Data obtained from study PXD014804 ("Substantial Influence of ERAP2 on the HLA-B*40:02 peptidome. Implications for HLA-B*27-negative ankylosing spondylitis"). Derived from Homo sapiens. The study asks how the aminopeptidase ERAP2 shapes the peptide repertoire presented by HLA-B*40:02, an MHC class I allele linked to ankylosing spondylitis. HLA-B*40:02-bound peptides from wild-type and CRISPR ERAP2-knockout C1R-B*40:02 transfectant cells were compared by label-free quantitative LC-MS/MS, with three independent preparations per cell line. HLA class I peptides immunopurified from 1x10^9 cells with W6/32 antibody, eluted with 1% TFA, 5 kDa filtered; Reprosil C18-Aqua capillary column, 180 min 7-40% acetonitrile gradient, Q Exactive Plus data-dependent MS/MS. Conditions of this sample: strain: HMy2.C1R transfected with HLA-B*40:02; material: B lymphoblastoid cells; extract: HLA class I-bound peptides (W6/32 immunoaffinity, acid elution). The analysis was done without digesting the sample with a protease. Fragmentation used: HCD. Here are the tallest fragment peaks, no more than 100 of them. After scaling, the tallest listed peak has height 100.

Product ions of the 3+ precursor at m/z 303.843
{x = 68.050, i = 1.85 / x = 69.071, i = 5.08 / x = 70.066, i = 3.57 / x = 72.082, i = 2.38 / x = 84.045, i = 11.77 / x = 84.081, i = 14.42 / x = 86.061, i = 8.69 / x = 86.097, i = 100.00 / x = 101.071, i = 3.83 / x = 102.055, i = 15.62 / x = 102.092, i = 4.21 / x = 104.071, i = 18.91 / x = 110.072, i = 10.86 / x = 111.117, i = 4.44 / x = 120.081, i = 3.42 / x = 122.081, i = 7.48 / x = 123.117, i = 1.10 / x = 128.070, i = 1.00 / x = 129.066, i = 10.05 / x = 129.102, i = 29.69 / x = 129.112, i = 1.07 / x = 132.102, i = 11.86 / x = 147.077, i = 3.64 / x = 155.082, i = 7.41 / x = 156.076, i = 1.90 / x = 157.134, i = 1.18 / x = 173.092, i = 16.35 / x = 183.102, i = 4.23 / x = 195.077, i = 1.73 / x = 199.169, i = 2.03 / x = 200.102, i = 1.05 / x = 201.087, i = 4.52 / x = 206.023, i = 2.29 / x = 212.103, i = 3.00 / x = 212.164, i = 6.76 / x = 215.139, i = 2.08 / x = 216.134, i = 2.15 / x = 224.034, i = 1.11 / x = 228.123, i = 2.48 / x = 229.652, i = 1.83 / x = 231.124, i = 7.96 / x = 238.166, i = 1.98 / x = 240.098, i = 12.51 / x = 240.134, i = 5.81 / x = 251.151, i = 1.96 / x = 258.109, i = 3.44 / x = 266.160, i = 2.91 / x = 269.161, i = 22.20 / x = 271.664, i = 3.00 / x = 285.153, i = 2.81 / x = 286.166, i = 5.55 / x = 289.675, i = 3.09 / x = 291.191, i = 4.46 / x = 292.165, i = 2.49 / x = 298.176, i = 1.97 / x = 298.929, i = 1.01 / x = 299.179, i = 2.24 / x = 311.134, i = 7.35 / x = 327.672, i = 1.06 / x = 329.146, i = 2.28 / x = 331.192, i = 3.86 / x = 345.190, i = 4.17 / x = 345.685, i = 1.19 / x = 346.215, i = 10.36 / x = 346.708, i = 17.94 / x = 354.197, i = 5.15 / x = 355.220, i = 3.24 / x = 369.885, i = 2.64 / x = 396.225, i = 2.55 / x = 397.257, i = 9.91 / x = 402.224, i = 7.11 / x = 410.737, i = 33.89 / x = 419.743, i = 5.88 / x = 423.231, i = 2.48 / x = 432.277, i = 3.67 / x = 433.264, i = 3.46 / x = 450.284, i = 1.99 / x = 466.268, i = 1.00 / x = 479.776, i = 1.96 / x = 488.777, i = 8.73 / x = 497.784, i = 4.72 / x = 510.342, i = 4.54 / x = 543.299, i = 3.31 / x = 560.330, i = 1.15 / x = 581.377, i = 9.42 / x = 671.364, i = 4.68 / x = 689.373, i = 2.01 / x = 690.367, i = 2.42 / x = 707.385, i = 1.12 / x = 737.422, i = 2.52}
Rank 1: AEQAIKHL, favoured; AEQALKHL, outside chance
Precursor neutral mass: 908.507 Da
Fragment ions for the leading candidate:
132.102 y1
269.161 y2
397.257 y3
510.342 y4
581.377 y5
291.191 y5++
355.220 y6++
419.743 y7++
201.087 b2
329.146 b3
251.151 y2-H2O
346.708 y6-NH3++
410.737 y7-H2O++
311.134 b3-H2O
173.092 a2
200.102 int. QA
238.166 int. KH-CO
240.098 int. EQ-H2O
258.109 int. EQ
266.160 int. KH
450.284 int. AIKH
84.045 imm(E-H2O)
84.081 imm(K-NH3)
86.097 imm(L/I)
101.071 imm(Q)
102.055 imm(E)
110.072 imm(H)